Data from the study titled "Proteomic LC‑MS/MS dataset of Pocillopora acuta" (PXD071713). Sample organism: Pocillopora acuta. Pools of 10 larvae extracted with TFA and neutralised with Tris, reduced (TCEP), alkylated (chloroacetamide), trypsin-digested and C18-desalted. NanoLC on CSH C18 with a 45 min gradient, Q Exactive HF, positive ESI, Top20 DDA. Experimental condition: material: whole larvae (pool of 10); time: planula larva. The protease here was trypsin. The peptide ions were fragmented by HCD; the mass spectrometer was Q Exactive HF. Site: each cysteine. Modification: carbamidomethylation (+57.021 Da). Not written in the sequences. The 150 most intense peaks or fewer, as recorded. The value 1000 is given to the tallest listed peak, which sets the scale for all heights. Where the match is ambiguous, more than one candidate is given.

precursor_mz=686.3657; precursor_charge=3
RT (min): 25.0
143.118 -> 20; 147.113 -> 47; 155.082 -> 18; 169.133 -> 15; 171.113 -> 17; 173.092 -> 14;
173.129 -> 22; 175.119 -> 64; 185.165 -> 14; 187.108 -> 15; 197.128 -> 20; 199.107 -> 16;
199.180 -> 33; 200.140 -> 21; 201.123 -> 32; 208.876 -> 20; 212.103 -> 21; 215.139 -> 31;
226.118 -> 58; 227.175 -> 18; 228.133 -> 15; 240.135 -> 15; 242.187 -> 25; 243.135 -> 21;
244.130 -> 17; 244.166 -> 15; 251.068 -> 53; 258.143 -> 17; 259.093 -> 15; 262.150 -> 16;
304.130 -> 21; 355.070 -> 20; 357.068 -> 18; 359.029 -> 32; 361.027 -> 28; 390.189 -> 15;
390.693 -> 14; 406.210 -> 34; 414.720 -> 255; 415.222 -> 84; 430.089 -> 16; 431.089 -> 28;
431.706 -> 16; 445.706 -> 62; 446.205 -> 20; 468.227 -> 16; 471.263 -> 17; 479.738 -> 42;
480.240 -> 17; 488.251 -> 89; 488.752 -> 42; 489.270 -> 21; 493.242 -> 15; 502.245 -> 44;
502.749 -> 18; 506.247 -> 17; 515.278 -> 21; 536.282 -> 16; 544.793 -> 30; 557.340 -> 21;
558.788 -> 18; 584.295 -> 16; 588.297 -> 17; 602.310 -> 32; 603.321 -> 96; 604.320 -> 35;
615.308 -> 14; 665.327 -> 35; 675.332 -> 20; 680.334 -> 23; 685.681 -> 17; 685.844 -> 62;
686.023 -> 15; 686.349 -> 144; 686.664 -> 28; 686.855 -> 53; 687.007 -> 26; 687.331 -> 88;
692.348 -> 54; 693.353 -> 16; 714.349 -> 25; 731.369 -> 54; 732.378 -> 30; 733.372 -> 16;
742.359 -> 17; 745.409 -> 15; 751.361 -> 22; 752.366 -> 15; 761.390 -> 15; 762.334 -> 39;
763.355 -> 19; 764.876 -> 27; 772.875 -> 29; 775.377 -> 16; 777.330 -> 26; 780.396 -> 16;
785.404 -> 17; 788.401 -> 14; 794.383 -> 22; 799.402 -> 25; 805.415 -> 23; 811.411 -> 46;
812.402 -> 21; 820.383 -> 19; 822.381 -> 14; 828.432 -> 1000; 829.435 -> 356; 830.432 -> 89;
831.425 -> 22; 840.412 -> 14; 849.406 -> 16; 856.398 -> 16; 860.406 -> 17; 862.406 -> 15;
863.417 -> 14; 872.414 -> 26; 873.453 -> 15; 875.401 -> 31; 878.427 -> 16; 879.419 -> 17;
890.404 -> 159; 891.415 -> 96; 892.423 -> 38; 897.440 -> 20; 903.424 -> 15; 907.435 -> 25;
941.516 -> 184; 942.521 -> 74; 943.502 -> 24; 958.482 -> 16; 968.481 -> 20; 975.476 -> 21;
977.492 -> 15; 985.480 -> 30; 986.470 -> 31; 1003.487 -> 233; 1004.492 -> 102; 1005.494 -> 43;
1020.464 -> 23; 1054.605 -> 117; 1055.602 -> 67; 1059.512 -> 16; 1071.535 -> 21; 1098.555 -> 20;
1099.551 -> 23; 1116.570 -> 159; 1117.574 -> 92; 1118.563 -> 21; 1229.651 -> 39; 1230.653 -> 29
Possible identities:
* IKDSASCQIIIPQNQVSR [very strong, 99%]
Calculated monoisotopic mass: 2056.0735 Da
Precursor error: +0.8 ppm
Share of listed intensity explained: 65%
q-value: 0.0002
Stretches of unproven order: I1-K2, D3-A5, Q15-V16
Ions assigned:
ion	m/z
y1 +R	175.119
y2 +S	262.150
y4 +QV	489.270
y5 +N	603.321
y6 +Q	731.369
y7 +P	828.432
y7^2	414.720
y8 +I	941.516
y8^2	471.263
y9 +I	1054.605
b2 +IK	242.187
b5 +DSA	515.278
b5^2	258.143
b6 +S	602.310
b7 +C	762.334
b8 +Q	890.404
b8^2	445.706
b9 +I	1003.487
b9^2	502.245
b10 +I	1116.570
b10^2	558.788
b11 +I	1229.651
y6-17	714.349
y7-17	811.411
y7-17^2	406.210
b6-18	584.295
b9-18	985.480
b9-17	986.470
b9-18^2	493.242
b10-18	1098.555
b10-17	1099.551
b15-17^2	840.412
a8	862.406
internal VS	187.108
internal II-28	199.180
internal QV-28	200.140
internal PQ	226.118
internal II	227.175
internal QV	228.133
internal KD	244.130
y7^2 iso1	415.222
b8^2 iso1	446.205
b9^2 iso1	502.749
y5 iso1	604.320
y6 iso1	732.378
y7 iso1	829.435
y7 iso2	830.432
a8 iso1	863.417
b8 iso1	891.415
b8 iso2	892.423
y8 iso1	942.521
b9 iso1	1004.492
b9 iso2	1005.494
y9 iso1	1055.602
b10 iso1	1117.574
b11 iso1	1230.653